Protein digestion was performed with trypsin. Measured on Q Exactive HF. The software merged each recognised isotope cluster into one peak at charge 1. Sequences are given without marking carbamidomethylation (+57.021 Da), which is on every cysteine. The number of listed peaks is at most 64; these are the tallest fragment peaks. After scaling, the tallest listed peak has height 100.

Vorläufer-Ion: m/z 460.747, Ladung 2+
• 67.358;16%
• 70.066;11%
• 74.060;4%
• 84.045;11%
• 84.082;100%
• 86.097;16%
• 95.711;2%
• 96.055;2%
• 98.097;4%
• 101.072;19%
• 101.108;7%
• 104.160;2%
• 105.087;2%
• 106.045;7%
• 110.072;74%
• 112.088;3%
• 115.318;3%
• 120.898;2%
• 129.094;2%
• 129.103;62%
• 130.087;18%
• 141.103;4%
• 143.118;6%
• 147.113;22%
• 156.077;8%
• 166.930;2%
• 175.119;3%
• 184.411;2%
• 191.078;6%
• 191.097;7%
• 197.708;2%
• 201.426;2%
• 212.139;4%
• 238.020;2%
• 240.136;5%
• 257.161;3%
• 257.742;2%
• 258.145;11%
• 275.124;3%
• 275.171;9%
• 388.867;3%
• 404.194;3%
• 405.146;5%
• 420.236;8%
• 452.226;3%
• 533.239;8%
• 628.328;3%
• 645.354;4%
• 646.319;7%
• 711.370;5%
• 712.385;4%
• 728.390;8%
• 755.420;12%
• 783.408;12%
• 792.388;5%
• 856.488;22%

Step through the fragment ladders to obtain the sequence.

The precursor is at m/z 460.747, its charge is 2+, and its neutral mass is 919.479 Da.

y series, reading in from the C-terminus, initial value water plus a proton (19.018):
y1 147.113: +128.095 = K
y2 275.171: +128.058 = Q
y(n) 645.354: +370.183 = an open gap
y(n) 792.388: +147.034 = M(+15.99)
From: last y ion; to: whole peptide (MH+); difference: 128.10 = K

b-ion ladder, read starting at the N-terminus, from a single proton (1.007):
b(n) 404.194: +403.187 = an open gap
b(n) 533.239: +129.045 = E
b(n) 646.319: +113.080 = L/I
Last b ion to MH+ minus water: 256.16 = tentatively K + Q, order unknown

Given the precursor mass, the b ion at 404.194 and the y ion at 645.354 break bonds that are 128.05 apart: Q

The peptide comes out as KM[Oxidation]QEIQK, calculated mass 919.480 Da. Caveat: nothing in these steps tells L from I.

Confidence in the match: 0.99
Peak identities:
84.045 → Imm-E-H2O
84.082 → Imm-K-NH3
86.097 → Imm-L/I
101.072 → Imm-Q
101.108 → a1
129.103 → y1-H2O
130.087 → y1-NH3
147.113 → y1
212.139 → b2-CH4SO
257.161 → y2-H2O
258.145 → y2-NH3
275.171 → y2
404.194 → b3
533.239 → b4
628.328 → y5-NH3
645.354 → y5
646.319 → b5
728.390 → y6-CH4SO
792.388 → y6